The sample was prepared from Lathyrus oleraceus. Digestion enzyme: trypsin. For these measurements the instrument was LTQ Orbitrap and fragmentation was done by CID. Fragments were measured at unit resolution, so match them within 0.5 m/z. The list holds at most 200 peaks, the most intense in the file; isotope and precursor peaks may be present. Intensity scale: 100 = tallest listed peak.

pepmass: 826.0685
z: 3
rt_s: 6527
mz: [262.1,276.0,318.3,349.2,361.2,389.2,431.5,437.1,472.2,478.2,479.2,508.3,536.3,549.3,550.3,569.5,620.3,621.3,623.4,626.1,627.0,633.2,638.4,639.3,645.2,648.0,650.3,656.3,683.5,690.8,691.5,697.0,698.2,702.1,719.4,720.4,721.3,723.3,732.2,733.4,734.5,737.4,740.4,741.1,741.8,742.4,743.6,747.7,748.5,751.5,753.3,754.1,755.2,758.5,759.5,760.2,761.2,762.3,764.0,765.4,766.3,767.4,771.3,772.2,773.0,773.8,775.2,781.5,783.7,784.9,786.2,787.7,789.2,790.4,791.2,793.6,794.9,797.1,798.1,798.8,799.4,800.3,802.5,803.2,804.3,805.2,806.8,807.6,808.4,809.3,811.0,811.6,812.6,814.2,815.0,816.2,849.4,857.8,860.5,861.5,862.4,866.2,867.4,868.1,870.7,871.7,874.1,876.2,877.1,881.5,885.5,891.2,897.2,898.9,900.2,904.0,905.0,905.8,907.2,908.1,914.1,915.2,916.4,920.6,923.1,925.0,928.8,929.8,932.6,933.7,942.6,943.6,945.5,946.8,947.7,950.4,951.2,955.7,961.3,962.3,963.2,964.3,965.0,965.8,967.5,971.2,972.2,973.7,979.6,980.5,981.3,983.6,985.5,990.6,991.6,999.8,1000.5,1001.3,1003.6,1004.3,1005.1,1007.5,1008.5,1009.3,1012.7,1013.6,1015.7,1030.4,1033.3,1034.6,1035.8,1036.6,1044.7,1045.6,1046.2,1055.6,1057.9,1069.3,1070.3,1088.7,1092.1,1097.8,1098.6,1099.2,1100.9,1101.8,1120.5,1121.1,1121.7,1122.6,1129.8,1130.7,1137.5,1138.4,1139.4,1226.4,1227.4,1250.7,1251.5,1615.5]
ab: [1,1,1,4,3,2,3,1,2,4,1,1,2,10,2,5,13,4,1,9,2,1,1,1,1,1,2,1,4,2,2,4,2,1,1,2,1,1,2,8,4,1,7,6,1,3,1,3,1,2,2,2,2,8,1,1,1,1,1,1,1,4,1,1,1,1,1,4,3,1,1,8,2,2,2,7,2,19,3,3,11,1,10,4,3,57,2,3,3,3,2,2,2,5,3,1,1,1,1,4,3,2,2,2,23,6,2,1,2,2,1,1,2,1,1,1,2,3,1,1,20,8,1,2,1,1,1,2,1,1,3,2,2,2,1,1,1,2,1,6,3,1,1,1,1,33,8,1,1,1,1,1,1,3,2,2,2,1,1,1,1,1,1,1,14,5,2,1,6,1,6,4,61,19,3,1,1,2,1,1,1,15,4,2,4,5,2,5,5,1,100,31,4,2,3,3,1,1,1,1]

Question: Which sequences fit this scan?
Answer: AM[Oxidation]GIM[Oxidation]NSFINDIFEKLAAESSR
Confidence in the match: confident
Not ruled out: none close

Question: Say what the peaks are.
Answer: 349.2 y(3), 389.2 b(4), 478.2 y(4), 479.2 y(4) isotope, 549.3 y(5), 550.3 y(5) isotope, 620.3 y(6), 621.3 y(6) isotope, 626.1 y(11)^2, 650.3 b(6), 683.5 y(12)^2, 733.4 y(7), 734.5 y(7) isotope, 740.4 y(13)^2, 797.1 y(14)^2, 799.4 b(14)-18^2, 802.5 y(21)^3, 808.4 b(14)^2, 861.5 y(8), 862.4 y(8) isotope, 867.4 b(8)-17, 870.7 y(15)^2, 914.1 y(16)^2, 971.2 y(17)^2, 990.6 y(9), 991.6 y(9) isotope, 1044.7 y(18)^2, 1129.8 y(20)^2, 1137.5 y(10), 1138.4 y(10) isotope, 1226.4 b(11), 1227.4 b(11) isotope

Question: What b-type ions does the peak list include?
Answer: b4, b6, b11 and b14.

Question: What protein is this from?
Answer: Histone H2B (KIW84_052169, A0A9D4WP72, Pisum sativum), residues 135 to 156 (other genes whose proteins hold it: 12).

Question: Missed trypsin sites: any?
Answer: 1, on the C-terminal side of K15.

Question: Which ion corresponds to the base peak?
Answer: The annotation at m/z 1129.8 is y(20)^2, which stands for the last 20 residues (GIMNSFINDIFEKLAAESSR), charge 2+.